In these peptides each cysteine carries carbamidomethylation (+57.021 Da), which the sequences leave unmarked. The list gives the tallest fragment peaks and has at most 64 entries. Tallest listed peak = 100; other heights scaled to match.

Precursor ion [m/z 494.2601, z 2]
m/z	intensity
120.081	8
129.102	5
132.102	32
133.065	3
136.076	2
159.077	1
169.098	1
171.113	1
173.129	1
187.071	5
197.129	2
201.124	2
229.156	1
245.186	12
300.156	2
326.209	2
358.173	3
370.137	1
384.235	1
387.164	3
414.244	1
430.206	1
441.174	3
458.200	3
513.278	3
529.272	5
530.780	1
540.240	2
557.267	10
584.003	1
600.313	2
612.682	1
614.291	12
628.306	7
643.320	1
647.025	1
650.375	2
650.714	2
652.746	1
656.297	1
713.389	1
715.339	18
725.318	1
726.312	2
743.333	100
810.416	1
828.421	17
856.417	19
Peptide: DDRAVGELL
Confidence: very strong, 99%
Mods: none | Theoretical neutral mass: 986.5033 Da | Share of listed intensity explained: 81% | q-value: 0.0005 | Protein match: Chromodomain-helicase-DNA-binding protein Mi-2 homolog isoform X1 (LOC113504594, A0A7E5WPT3) | Location: 1245-1253 | Taxon: Trichoplusia ni | Observed mass: 986.506 Da | Residues whose order the peaks leave open: D1-R3
Peaks accounted for: 132.10 y1, 159.08 int. GE-CO, 171.11 int. AV, 187.07 int. GE, 245.19 y2, 300.16 int. GEL, 370.14 b3-NH3, 384.24 int. RAVG, 387.16 b3, 430.21 a4, 441.17 b4-NH3, 458.20 b4, 529.27 a5, 540.24 b5-NH3, 557.27 b5, 614.29 b6, 715.34 a7, 725.32 b7-H2O, 726.31 b7-NH3, 743.33 b7, 828.42 a8, 856.42 b8

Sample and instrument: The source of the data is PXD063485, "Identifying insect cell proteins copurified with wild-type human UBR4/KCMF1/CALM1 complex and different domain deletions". The sample is from Trichoplusia ni. Sample conditions: strain: High Five cells; material: purified recombinant human UBR4/KCMF1/CALM1 complex with copurified insect proteins; extract: HisTrap affinity and size-exclusion purification. Digestion of the proteins employed Asp-N. Mass spectrometer: Orbitrap Exploris 480. Fragmentation method: HCD.